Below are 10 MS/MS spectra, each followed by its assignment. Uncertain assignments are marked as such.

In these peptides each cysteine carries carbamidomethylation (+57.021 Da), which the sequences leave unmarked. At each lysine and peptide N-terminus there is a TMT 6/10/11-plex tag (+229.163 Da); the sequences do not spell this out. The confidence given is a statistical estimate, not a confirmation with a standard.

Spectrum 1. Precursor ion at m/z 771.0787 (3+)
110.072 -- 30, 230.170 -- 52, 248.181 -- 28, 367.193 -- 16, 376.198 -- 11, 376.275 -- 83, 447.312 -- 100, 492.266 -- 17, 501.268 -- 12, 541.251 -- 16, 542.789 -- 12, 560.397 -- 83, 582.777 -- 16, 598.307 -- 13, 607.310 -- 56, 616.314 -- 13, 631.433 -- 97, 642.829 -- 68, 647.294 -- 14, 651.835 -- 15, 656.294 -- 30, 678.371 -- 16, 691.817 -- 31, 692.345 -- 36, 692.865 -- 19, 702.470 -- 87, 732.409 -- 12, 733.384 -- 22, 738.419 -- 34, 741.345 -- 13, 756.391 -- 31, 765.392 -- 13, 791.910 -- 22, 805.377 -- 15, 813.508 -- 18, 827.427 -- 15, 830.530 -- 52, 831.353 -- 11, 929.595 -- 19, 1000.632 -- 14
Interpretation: YRS[Phospho]DIHTEAVQAALAK, 99%
Theoretical neutral mass: 2310.2139 Da
Cleavages seen: 10 of 15
Organism: Homo sapiens
Neutral mass: 2310.214 Da
Assigned peaks: 110.07: immonium H; 230.17: whole tag; 367.19: b4-H3PO4^2; 376.28: y1; 447.31: y2; 492.27: b6-H3PO4^2; 541.25: b6^2; 542.79: b7-H3PO4^2; 560.40: y3; 582.78: b7-H2O^2; 607.31: b8-H3PO4^2; 631.43: y4; 642.83: b9-H3PO4^2; 647.29: b8-H2O^2; 656.29: b8^2; 691.82: b9^2; 702.47: y5; 733.38: b4-H3PO4; 738.42: parent-H3PO4^3; 741.35: b10^2; 756.39: b11-H3PO4^2; 765.39: parent-NH3^3; 791.91: b12-H3PO4^2; 805.38: b11^2; 813.51: y6-NH3; 827.43: b13-H3PO4^2; 830.53: y6; 831.35: b4; 929.60: y7; 1000.63: y8

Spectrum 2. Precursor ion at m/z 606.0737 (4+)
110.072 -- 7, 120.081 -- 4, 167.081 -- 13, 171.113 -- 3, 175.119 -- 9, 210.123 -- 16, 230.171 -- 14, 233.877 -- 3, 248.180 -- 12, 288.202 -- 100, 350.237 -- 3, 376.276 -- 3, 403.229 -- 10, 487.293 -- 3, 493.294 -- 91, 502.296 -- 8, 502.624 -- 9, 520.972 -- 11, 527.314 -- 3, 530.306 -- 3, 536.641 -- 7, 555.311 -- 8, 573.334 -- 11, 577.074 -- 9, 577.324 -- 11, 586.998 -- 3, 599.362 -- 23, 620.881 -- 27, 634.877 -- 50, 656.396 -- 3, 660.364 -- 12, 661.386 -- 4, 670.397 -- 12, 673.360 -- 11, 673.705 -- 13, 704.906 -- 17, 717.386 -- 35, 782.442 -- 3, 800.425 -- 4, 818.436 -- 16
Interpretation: TVIRLPSGSGAAS[Phospho]PTGSAVDIR, 95%
Theoretical neutral mass: 2420.2627 Da
Cleavages seen: 12 of 21
Organism: Homo sapiens
Neutral mass: 2420.266 Da
Assigned peaks: 171.11: int AV; 175.12: y1; 230.17: whole tag; 288.20: y2; 350.24: b4^2; 403.23: y3; 502.30: y4; 573.33: y5; 599.36: b10^2; 634.88: b11^2; 660.36: y6; 661.39: b12-H2O^2; 670.40: b12^2; 704.91: b13-H3PO4^2; 717.39: y7; 800.43: y8-H2O; 818.44: y8

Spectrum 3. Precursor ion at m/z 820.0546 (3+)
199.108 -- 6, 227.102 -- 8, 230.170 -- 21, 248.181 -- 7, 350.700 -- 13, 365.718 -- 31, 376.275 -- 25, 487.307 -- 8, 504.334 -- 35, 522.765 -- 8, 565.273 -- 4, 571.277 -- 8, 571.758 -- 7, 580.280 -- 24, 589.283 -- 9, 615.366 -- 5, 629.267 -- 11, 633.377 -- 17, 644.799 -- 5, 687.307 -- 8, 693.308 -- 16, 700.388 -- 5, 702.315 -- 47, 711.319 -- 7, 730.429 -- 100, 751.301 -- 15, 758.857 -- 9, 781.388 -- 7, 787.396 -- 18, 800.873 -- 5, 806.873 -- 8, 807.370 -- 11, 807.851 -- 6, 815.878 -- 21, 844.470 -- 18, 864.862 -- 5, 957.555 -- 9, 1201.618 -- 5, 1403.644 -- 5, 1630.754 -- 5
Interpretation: GRTSS[Phospho]TNEDEDLNPEQK, 65%; GRTS[Phospho]STNEDEDLNPEQK, 25%; GRT[Phospho]SSTNEDEDLNPEQK, 5%
Too few site-determining ions to place the modification firmly.
Organism: Homo sapiens
Neutral mass: 2457.142 Da
Assigned peaks for the leading candidate: 199.11: int PE-CO; 227.10: int PE; 230.17: whole tag; 350.70: b5-H3PO4^2; 365.72: y4^2; 376.28: y1; 487.31: y2-NH3; 504.33: y2; 522.77: b8-H3PO4^2; 571.76: b8^2; 580.28: b9-H3PO4^2; 615.37: y3-H2O; 629.27: b9^2; 633.38: y3; 644.80: b10-H3PO4^2; 700.39: b5-H3PO4; 702.32: b11-H3PO4^2; 730.43: y4; 751.30: b11^2; 758.86: b12-H3PO4^2; 787.40: parent-H3PO4^3; 807.85: b12^2; 815.88: b13-H3PO4^2; 844.47: y5; 864.86: b13^2; 957.56: y6; 1201.62: y8; 1630.75: b13-H3PO4

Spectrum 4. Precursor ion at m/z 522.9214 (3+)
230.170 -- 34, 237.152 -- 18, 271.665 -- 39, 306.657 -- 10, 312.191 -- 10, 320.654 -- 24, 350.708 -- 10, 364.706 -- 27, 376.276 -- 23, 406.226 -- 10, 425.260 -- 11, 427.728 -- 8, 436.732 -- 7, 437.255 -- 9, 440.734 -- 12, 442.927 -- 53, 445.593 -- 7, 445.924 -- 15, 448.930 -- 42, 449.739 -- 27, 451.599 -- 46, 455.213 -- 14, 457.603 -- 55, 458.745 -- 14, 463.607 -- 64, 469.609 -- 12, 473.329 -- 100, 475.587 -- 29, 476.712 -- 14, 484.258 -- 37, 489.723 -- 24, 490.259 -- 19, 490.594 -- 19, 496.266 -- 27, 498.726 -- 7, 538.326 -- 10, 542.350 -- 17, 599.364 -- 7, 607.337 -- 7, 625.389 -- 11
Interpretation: SRS[Phospho]WTS[Phospho]PK, 55%; S[Phospho]RSWTS[Phospho]PK, 20%; SRS[Phospho]WT[Phospho]SPK, 15%; S[Phospho]RSWT[Phospho]SPK, 5%
Too few site-determining ions to place the modification firmly.
Organism: Homo sapiens
Neutral mass: 1565.742 Da
Assigned peaks for the leading candidate: 230.17: whole tag; 237.15: b2^2; 271.67: b3-H3PO4^2; 320.65: b3^2; 364.71: b4-H3PO4^2; 376.28: y1; 455.21: b5-H2O^2; 473.33: y2; 490.26: parent-H3PO4^3; 490.59: parent-H3PO4^3 M+1; 498.73: b6-H3PO4^2; 542.35: y3-H3PO4

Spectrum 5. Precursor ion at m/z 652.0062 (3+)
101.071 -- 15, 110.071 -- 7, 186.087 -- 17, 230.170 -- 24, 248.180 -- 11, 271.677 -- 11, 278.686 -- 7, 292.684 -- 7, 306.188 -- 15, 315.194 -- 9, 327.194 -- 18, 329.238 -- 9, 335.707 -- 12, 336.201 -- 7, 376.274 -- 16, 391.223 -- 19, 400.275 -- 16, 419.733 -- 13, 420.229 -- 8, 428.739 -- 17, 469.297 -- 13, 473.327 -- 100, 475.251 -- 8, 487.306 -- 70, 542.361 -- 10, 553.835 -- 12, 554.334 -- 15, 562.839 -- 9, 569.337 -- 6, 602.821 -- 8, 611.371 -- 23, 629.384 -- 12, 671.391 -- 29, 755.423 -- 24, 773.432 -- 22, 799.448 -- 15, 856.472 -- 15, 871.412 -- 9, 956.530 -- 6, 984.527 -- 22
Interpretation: VASPSQGQVGSSS[Phospho]PK, 98%
Theoretical neutral mass: 1952.9974 Da
Cleavages seen: 10 of 14
Organism: Homo sapiens
Neutral mass: 1952.997 Da
Assigned peaks: 101.07: immonium Q; 186.09: int QG; 230.17: whole tag; 271.68: y3-H3PO4^2; 315.19: y4-H3PO4^2; 329.24: b1; 376.27: y1; 400.28: b2; 469.30: b3-H2O; 473.33: y2; 487.31: b3; 629.38: y4-H3PO4; 671.39: b5; 773.43: y6-H3PO4; 799.45: b6; 856.47: b7; 871.41: y6; 956.53: a8; 984.53: b8

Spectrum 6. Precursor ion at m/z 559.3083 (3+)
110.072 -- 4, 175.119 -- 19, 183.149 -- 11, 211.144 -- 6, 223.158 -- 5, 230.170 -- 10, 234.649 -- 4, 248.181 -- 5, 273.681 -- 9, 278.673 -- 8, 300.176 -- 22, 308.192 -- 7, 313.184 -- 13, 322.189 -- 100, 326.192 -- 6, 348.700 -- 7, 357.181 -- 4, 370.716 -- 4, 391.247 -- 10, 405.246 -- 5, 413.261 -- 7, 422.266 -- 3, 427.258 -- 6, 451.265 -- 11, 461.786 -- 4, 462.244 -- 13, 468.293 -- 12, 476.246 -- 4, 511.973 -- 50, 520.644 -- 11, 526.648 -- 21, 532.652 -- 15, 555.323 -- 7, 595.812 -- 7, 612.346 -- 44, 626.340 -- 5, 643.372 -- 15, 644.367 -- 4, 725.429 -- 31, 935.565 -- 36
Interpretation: RSTS[Phospho]PIIGSPPVR, 75%; RS[Phospho]TSPIIGSPPVR, 15%; RST[Phospho]SPIIGSPPVR, 10%
Too few site-determining ions to place the modification firmly.
Organism: Homo sapiens
Neutral mass: 1674.903 Da
Assigned peaks for the leading candidate: 175.12: y1; 183.15: int PI-CO; 211.14: int PI; 230.17: whole tag; 234.65: y4^2; 278.67: b3-H2O^2; 322.19: b4-H3PO4^2; 370.72: b5-H3PO4^2; 427.26: b6-H3PO4^2; 451.27: y4-NH3; 468.29: y4; 476.25: b6^2; 526.65: parent-H3PO4^3; 555.32: y5; 595.81: b9-H2O^2; 612.35: y6; 643.37: b4-H3PO4; 644.37: b4-H3PO4 M+1; 725.43: y7; 935.57: y9

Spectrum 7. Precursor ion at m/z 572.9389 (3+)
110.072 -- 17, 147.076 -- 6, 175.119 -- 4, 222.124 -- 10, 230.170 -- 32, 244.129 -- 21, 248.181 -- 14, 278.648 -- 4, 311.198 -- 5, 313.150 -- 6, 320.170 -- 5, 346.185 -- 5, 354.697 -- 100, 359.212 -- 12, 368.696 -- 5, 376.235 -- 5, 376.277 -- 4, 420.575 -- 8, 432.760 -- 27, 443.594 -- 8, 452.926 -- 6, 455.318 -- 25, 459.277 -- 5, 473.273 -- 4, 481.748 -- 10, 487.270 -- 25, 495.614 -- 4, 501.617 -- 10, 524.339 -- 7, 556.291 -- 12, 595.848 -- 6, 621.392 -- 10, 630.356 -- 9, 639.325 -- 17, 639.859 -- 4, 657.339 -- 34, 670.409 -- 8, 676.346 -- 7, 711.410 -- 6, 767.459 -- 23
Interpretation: EQS[Phospho]TPPKS[Phospho]PQ, 85%; EQST[Phospho]PPKS[Phospho]PQ, 15%
Too few site-determining ions to place the modification firmly.
Theoretical neutral mass: 1715.7938 Da
Cleavages seen: 5 of 9
Organism: Homo sapiens
Neutral mass: 1715.795 Da
Assigned peaks for the leading candidate: 147.08: y1; 230.17: whole tag; 244.13: y2; 313.15: y3-H3PO4; 359.21: b1; 432.76: y6-H3PO4^2; 459.28: a2; 481.75: y6^2; 487.27: b2; 556.29: b3-H3PO4; 657.34: b4-H3PO4; 670.41: y4-H3PO4; 767.46: y5-H3PO4

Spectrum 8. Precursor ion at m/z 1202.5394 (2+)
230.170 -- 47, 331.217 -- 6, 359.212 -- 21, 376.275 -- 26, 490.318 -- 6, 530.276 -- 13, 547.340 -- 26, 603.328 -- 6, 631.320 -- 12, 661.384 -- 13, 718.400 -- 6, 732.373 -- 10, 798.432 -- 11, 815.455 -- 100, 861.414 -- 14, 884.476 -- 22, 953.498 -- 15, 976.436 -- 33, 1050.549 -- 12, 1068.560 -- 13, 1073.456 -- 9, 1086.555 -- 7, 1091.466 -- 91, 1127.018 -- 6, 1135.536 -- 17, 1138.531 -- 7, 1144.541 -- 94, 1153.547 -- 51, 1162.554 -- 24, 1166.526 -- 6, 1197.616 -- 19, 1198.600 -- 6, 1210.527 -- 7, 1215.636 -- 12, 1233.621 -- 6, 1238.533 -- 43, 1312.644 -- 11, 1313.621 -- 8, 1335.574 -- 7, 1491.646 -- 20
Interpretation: EGNTTEDDFPSS[Phospho]PGNGNK, 95%
Theoretical neutral mass: 2403.0633 Da
Cleavages seen: 15 of 17
Organism: Homo sapiens
Neutral mass: 2403.064 Da
Assigned peaks: 230.17: whole tag; 331.22: a1; 359.21: b1; 376.28: y1; 490.32: y2; 530.28: b3; 547.34: y3; 603.33: a4; 631.32: b4; 661.38: y4; 718.40: y5; 732.37: b5; 798.43: y6-NH3; 815.46: y6; 861.41: b6; 884.48: y7-H3PO4; 976.44: b7; 1068.56: y9-H3PO4; 1073.46: b8-H2O; 1091.47: b8; 1153.55: parent-H3PO4^2; 1166.53: y9; 1210.53: a9; 1215.64: y10-H3PO4; 1238.53: b9; 1335.57: b10; 1491.65: b12-H3PO4

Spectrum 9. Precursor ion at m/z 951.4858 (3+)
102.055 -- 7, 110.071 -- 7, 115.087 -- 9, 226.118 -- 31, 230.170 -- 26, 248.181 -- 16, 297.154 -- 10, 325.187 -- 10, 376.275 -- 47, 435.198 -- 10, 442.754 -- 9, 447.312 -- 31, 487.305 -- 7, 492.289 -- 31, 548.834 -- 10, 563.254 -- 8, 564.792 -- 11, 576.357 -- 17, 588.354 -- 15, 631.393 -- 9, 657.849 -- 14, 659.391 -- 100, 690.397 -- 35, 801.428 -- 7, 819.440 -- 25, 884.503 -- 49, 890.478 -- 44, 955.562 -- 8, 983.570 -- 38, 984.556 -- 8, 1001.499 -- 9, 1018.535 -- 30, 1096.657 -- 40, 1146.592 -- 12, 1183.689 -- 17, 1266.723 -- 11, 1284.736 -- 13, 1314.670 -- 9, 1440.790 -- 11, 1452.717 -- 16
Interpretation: LGSTAPQVLSTSS[Phospho]PAQQAENEAK, 85%; LGSTAPQVLSTS[Phospho]SPAQQAENEAK, 10%
Too few site-determining ions to place the modification firmly.
Theoretical neutral mass: 2851.4370 Da
Cleavages seen: 17 of 22
Organism: Homo sapiens
Neutral mass: 2851.436 Da
Assigned peaks for the leading candidate: 102.06: immonium E; 226.12: int PQ; 230.17: whole tag; 297.15: int APQ; 325.19: int PQV; 376.28: y1; 447.31: y2; 487.31: b3; 564.79: y8-H2O^2; 576.36: y3; 588.35: b4; 631.39: a5; 657.85: y10^2; 659.39: b5; 690.40: y4; 801.43: y5-H2O; 819.44: y5; 884.50: b7; 890.48: y6; 955.56: a8; 983.57: b8; 984.56: b8 M+1; 1018.54: y7; 1096.66: b9; 1146.59: y8; 1183.69: b10; 1266.72: b11-H2O; 1284.74: b11; 1440.79: b13-H3PO4

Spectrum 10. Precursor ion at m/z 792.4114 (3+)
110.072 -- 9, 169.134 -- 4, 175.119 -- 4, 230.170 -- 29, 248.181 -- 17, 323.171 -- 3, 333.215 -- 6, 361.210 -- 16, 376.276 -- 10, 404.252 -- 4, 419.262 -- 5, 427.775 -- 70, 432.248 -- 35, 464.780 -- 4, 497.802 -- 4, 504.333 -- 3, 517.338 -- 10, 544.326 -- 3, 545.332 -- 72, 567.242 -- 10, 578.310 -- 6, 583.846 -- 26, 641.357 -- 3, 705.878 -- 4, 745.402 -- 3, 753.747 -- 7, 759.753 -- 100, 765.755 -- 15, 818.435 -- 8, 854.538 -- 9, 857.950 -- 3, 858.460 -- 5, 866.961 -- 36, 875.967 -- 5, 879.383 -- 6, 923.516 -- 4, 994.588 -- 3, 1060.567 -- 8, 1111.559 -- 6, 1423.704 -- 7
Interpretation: MALPPQEDATAS[Phospho]PPRQK, 98%
Theoretical neutral mass: 2374.2122 Da
Cleavages seen: 7 of 16
Organism: Homo sapiens
Neutral mass: 2374.212 Da
Assigned peaks: 230.17: whole tag; 323.17: int PPQ; 333.22: a1; 361.21: b1; 376.28: y1; 404.25: a2; 419.26: y5-NH3^2; 427.78: y5^2; 432.25: b2; 497.80: y7-H3PO4^2; 504.33: y2; 517.34: a3; 545.33: b3; 567.24: int PPQED; 583.85: y9-H3PO4^2; 641.36: y10-H3PO4^2; 705.88: y11-H3PO4^2; 759.75: parent-H3PO4^3; 818.44: y13-H3PO4^2; 854.54: y5; 866.96: y14-H3PO4^2; 1111.56: b8; 1423.70: b12-H3PO4

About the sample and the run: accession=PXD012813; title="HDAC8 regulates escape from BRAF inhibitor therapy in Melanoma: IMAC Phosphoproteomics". Source species: Homo sapiens. The instrument used was Q Exactive.